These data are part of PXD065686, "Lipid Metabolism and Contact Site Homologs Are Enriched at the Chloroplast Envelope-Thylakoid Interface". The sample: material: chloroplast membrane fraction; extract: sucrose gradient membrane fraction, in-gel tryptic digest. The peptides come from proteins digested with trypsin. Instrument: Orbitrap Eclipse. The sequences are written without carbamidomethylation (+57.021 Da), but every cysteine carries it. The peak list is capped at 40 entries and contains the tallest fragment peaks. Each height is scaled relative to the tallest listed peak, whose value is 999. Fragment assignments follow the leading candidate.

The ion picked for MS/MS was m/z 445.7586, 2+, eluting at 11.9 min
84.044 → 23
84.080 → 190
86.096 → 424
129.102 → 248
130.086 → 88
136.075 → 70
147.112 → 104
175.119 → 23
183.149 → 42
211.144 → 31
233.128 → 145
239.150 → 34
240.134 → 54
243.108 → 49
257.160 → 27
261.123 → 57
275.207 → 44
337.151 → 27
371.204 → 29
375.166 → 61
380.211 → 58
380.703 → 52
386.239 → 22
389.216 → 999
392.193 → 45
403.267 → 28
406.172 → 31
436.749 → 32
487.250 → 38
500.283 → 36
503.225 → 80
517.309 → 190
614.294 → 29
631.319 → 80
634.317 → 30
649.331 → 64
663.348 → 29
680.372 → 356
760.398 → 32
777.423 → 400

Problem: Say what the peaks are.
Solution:
ion	m/z
immonium Q-NH3	84.044
immonium K-NH3	84.080
immonium L/I	86.096
y1-H2O	129.102
y1-NH3	130.086
immonium Y	136.075
y1	147.112
a2	183.149
b2	211.144
int. PY-CO	233.128
int. NQ	243.108
int. QK	257.160
int. PY	261.123
y2	275.207
int. NQK	371.204
int. PYN	375.166
y6-NH3 2+	380.703
y3-NH3	386.239
y6 2+	389.216
y3	403.267
int. YNQ	406.172
parent-H2O 2+	436.749
y4-NH3	500.283
int. PYNQ	503.225
y4	517.309
int. PYNQK	631.319
y5-NH3	663.348
y5	680.372
y6-NH3	760.398
y6	777.423

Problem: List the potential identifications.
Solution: {"IPYNQKK": "99%"}

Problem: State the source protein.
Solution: phytol kinase (KIW84_064728, A0A9D4WB25, Pisum sativum), residues 223 to 229.

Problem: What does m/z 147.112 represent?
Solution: m/z 147.112 is due to y1, that is, the last residue (K), charge 1+.

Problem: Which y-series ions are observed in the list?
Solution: y1, y2, y3, y4, y5 and y6.